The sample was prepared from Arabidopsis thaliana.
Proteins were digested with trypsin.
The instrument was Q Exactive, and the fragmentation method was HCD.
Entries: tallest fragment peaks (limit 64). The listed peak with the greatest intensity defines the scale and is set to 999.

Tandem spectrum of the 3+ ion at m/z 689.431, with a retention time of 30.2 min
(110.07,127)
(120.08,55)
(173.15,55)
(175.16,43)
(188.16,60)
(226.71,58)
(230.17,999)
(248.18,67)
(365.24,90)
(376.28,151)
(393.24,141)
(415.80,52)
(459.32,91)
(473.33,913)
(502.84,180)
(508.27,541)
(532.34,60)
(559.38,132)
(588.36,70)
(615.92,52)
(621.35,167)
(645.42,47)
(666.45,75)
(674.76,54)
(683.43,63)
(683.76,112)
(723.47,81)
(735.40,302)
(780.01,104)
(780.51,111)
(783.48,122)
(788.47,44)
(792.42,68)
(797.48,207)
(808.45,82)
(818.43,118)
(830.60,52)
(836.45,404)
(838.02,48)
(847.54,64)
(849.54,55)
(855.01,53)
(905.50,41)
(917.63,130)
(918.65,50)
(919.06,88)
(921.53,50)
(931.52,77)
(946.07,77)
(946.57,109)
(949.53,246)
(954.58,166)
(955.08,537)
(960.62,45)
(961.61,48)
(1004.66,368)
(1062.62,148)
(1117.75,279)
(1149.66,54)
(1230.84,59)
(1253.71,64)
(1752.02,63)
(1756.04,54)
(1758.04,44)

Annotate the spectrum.
y1 376.28
y2 473.33
y3 830.60
y3^2 415.80
y4 917.63
y4^2 459.32
y5 1004.66
y5^2 502.84
y6 1117.75
y6^2 559.38
y7 1230.84
y7^2 615.92
y8^2 666.45
y9^2 723.47
y10^2 780.01
b1 393.24
b2 508.27
b3 621.35
b4 735.40
b5 836.45
b6 949.53
b7 1062.62
b8 1149.66
b10^2 797.48
b5-H2O 818.43
b6-H2O 931.52
b10-H2O^2 788.47
a1 365.24
a5 808.45
a6 921.53
prec-H2O^3 683.43
prec-NH3^3 683.76
internal SSK[TMT6plex] 532.34
internal ISSK[TMT6plex] 645.42
tag ion 230.17
y10^2 M+1 780.51

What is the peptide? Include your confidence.
  [TMT6plex]-YDLNTIISSK[TMT6plex]PK[TMT6plex] [confident]

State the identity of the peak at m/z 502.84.
That peak, m/z 502.84, is y5^2: the last 5 residues (SSKPK), charge 2+.

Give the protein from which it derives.
Oxygen-evolving enhancer protein 3-1, chloroplastic (PSBQ1, Q9XFT3), residues 162 to 173; the same sequence is also encoded elsewhere (other genes: 3).

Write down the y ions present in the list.
y1, y2, y3, y4, y5, y6, y7, y8, y9 and y10.

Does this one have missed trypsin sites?
Missed sites: 0.